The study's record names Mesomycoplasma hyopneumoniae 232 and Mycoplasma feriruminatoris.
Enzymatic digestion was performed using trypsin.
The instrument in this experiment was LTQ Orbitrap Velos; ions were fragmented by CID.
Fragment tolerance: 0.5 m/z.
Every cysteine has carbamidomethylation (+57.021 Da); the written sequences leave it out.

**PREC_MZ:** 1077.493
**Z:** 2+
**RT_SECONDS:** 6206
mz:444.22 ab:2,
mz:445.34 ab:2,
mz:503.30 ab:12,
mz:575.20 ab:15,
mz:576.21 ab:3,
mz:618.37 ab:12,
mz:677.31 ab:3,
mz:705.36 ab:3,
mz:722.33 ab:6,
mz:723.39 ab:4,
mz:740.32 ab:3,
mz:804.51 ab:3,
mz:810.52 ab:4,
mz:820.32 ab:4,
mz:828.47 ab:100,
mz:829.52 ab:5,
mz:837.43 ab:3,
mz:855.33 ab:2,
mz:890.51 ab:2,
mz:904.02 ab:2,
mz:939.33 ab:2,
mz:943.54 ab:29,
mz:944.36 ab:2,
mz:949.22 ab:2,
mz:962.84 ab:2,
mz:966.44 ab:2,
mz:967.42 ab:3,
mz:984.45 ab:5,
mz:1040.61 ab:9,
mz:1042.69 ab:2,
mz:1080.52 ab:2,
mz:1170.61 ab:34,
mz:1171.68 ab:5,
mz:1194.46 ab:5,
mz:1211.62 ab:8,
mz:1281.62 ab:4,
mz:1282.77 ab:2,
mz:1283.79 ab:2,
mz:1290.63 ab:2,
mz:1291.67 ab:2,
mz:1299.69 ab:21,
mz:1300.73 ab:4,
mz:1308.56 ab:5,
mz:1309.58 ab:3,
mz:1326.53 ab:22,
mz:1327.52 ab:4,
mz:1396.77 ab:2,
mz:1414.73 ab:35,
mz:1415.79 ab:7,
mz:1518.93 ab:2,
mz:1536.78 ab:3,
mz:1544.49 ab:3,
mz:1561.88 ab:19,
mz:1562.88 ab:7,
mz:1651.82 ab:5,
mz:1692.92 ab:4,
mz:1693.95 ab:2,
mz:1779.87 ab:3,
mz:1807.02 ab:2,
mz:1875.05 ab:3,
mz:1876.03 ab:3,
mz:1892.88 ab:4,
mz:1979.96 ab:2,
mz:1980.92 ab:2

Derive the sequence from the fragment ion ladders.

The precursor appears at m/z 1077.493 with charge 2+; its neutral mass is 2152.971 Da.

y ions in order from the C-terminus, measured from water plus a proton (19.018):
y(n) 503.30: +484.28 = a gap (residues unknown)
y(n) 618.37: +115.07 = D
y(n) 828.47: +210.10 = tentatively L/I + P, order unknown
y(n) 943.54: +115.07 = D
y(n) 1170.61: +227.07 = tentatively A + R, or K/Q + V, or L/I + N, order unknown
y(n) 1299.69: +129.08 = E
y(n) 1414.73: +115.04 = D
y(n) 1561.88: +147.15 = F
y(n) 1692.92: +131.04 = M
y(n) 1807.02: +114.10 = N
From the last y ion up to MH+: 346.96 = a gap (residues unknown)

Beginning at a proton (1.007), read the b ions from the N-terminus:
b(n) 740.32: +739.31 = a gap (residues unknown)
b(n) 855.33: +115.01 = D
b(n) 984.45: +129.12 = E
b(n) 1211.62: +227.17 = tentatively A + R, or K/Q + V, or L/I + N, order unknown
b(n) 1326.53: +114.91 = D
b(n) 1536.78: +210.25 = tentatively L/I + P, order unknown
b(n) 1651.82: +115.04 = D
b(n) 1779.87: +128.05 = K/Q
b(n) 1892.88: +113.01 = L/I
b(n) 1979.96: +87.08 = S
Last b -> MH+ - H2O (whole peptide): 156.01 = R

Putting the steps together: <346.96>NMFDE<227.17>D<210.25>D(K/Q)LSR. This is not a full sequence. Leu and Ile weigh the same, so both are written L.

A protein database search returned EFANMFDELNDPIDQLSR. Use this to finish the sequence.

Gap 346.96 -> EFA (347.148)
Gap 227.17 -> LN (227.127)
Gap 210.25 -> PI (210.137)
Total: 2152.974 Da calculated, 2152.971 Da from the precursor.

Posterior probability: 99%
Labelled peaks:
503.30: y4
618.37: y5
828.47: y7
943.54: y8
1170.61: y10
1299.69: y11
1414.73: y12
1561.88: y13
1692.92: y14
1807.02: y15
740.32: b6
855.33: b7
984.45: b8
1211.62: b10
1326.53: b11
1536.78: b13
1651.82: b14
1779.87: b15
1892.88: b16
1979.96: b17
810.52: y7-H2O
1040.61: y9-NH3
1281.62: y11-H2O
1396.77: y12-H2O
444.22: b4-H2O
575.20: b5-H2O
722.33: b6-H2O
837.43: b7-H2O
966.44: b8-H2O
967.42: b8-NH3
1080.52: b9-NH3
1194.46: b10-NH3
1308.56: b11-H2O
829.52: y7 M+1
944.36: y8 M+1
1171.68: y10 M+1
1300.73: y11 M+1
1327.52: b11 M+1
1415.79: y12 M+1
1562.88: y13 M+1
1693.95: y14 M+1
1980.92: b17 M+1